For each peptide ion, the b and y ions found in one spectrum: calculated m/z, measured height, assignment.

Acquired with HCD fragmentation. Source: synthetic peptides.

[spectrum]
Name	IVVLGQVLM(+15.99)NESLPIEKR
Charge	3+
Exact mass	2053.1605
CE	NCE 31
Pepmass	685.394
x=175.119 y=13 y1
x=213.160 y=100 b2
x=303.214 y=14 y2
x=312.228 y=37 b3
x=321.700 y=5 y5 2+
x=425.312 y=2 b4
x=432.257 y=6 y3
x=610.392 y=4 b6
x=616.819 y=7 y10 2+
x=642.393 y=51 y5
x=673.361 y=21 y11 2+
x=709.461 y=2 b7
x=722.895 y=15 y12 2+
x=755.477 y=8 y6
x=786.924 y=6 y13 2+
x=815.435 y=67 y14 2+
x=842.509 y=19 y7
x=871.977 y=43 y15 2+
x=921.511 y=67 y16 2+
x=971.046 y=7 y17 2+
x=971.552 y=13 y8
x=1085.595 y=17 y9
x=1232.630 y=11 y10
x=1345.714 y=15 y11
x=1444.783 y=3 y12

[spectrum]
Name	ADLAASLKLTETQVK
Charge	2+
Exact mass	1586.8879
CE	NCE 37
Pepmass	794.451
x=147.113 y=43 y1
x=187.071 y=23 b2
x=246.181 y=27 y2
x=300.155 y=100 b3
x=371.193 y=40 b4
x=374.240 y=5 y3
x=442.230 y=13 b5
x=475.287 y=27 y4
x=529.262 y=12 b6
x=604.330 y=15 y5
x=609.359 y=8 y11 2+
x=642.346 y=4 b7
x=644.877 y=10 y12 2+
x=705.378 y=34 y6
x=721.398 y=5 b14 2+
x=818.462 y=42 y7
x=883.525 y=12 b9
x=946.557 y=27 y8
x=984.572 y=8 b10
x=1059.641 y=15 y9
x=1113.615 y=4 b11
x=1146.673 y=27 y10
x=1217.710 y=23 y11
x=1288.747 y=10 y12

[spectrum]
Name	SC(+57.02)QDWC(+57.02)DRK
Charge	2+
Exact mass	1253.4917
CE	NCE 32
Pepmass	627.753
x=147.113 y=14 y1
x=248.070 y=100 b2
x=303.214 y=55 y2
x=376.129 y=8 b3
x=382.679 y=6 y5 2+
x=418.241 y=16 y3
x=491.155 y=31 b4
x=504.222 y=30 y7 2+
x=578.271 y=57 y4
x=584.237 y=44 y8 2+
x=677.235 y=6 b5
x=764.351 y=87 y5
x=837.265 y=4 b6
x=879.378 y=97 y6
x=1007.436 y=96 y7
x=1108.393 y=9 b8